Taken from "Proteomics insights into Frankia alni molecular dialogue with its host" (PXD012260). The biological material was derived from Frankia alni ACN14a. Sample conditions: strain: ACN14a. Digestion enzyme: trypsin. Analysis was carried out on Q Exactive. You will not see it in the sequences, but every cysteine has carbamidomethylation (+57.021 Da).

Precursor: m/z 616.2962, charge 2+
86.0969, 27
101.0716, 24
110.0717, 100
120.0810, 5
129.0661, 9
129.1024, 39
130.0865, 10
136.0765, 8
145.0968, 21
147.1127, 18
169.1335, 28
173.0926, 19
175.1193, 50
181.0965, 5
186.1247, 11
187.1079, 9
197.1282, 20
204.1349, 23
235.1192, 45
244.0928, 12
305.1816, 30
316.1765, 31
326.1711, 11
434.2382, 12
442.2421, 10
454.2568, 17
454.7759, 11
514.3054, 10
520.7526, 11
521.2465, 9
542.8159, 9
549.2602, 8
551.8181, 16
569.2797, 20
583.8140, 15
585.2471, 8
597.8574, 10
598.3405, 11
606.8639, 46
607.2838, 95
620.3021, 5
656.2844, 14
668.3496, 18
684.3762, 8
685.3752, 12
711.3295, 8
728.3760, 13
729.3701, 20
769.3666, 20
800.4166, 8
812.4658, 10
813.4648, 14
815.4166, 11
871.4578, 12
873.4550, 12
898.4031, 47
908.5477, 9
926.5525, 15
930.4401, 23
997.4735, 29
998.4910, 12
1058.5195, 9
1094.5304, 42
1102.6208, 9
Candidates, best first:
1) HPVELAYCSR, probability 99%
Elemental formula: C53H82N16O16S
Calculated mass: 1230.5815 Da
Precursor error: -3.0 ppm
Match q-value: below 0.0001
Precursor neutral mass: 1230.578 Da
Peak annotations: Imm-L/I 86.0969; Imm-H 110.0717; Imm-Y 136.0765; internal PV-CO 169.1335; y(1) 175.1193; internal PV 197.1282; b(2) 235.1192; b(3)-H2O 316.1765; internal PVE 326.1711; y(4) 585.2471; y(5) 656.2844; y(6) 769.3666; y(7) 898.4031; y(8) 997.4735; y(9) 1094.5304